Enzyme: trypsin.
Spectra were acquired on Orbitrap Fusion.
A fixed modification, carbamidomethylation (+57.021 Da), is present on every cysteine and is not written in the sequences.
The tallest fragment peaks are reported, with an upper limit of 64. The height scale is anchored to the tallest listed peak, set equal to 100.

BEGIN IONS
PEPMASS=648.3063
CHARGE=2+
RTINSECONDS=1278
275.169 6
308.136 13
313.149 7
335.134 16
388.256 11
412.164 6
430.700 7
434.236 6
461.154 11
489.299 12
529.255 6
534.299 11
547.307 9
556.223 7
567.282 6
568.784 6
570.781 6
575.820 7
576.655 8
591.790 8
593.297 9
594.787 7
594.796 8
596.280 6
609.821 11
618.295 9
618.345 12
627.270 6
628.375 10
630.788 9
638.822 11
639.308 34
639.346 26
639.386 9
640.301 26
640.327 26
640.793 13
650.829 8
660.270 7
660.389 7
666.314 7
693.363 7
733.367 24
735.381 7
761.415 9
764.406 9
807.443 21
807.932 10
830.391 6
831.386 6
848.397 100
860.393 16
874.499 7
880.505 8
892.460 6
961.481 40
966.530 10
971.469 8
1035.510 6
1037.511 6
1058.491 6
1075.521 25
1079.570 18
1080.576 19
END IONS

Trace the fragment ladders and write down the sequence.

Neutral precursor mass: 1294.598 Da, from m/z 648.3063 at charge 2+.

y ladder from the C-terminus, baseline water + proton = 19.018:
y2 275.169: +256.151 = possibly K + Q
y3 388.256: +113.087 = L/I
y4 489.299: +101.043 = T
y5 618.345: +129.046 = E
y6 733.367: +115.022 = D
y7 848.397: +115.030 = D
y8 961.481: +113.084 = L/I
y9 1075.521: +114.040 = N
Delta (MH+ - last y): 220.08 = possibly G + Y

That gives <gap 220.08>NLDDETL<gap 256.151>; these steps do not settle the rest. L is written for L/I.

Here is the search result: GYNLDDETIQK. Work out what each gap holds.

220.08 = GY (calculated 220.085)
256.151 = QK (calculated 256.154)
Its calculated mass is 1294.604 Da, and the precursor gives 1294.598.

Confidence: very high, 99%
Fragment matches: y2 +QK at 275.169, y3 +I at 388.256, y4 +T at 489.299, y5 +E at 618.345, y6 +D at 733.367, y7 +D at 848.397, y8 +L at 961.481, y9 +N at 1075.521, b3 +GYN at 335.134, y7-H2O at 830.391, y9-NH3 at 1058.491, y9-H2O²⁺ at 529.255, precursor-H2O²⁺ at 639.308